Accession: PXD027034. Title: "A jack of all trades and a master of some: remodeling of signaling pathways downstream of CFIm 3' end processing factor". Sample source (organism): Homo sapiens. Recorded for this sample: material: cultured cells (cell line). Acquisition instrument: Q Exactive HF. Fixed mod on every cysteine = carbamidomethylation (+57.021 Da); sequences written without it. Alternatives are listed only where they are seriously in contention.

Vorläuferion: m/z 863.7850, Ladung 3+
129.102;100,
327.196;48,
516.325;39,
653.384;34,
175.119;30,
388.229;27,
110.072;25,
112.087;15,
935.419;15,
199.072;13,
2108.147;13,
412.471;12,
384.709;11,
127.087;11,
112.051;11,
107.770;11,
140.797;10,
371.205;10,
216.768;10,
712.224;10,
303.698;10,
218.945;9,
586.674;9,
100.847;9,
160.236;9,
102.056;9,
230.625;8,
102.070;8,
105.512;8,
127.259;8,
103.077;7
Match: unknown
Measured neutral mass: 2588.333 Da